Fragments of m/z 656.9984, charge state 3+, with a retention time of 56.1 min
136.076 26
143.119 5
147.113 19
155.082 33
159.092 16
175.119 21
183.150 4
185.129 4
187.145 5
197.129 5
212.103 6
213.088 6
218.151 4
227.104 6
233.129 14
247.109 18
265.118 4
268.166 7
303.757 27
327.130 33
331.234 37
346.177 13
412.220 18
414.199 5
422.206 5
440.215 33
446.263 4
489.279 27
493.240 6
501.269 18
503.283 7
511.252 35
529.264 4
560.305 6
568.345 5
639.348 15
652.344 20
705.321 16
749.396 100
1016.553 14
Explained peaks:
175.12 y1+ +R
489.28 y4+ +SQV
652.34 y5+ +Y
749.40 y6+ +P
1016.55 y9+ +PGL
265.12 b2+ +YT
247.11 b2-H2O+
346.18 b3-H2O+
268.17 internal PGL
136.08 immonium Y
Proposed sequence: YTVVMETEPGLPYSQVR [highly likely, 90%]
PTMs: none
Molecular formula: C88H137N21O28S
Monoisotopic mass: 1967.9663 Da
Share of listed intensity explained: 38%
Backbone bonds with an ion: 6 of 16
Residues the ladder does not order: Y1-T2, V3-E8, P9-L11, S14-V16

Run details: Sample species: Equus caballus. Sample conditions: material: dental pulp of cheek tooth; extract: guanidine hydrochloride extract. Proteins were proteolysed with trypsin. The instrument was Q Exactive HF.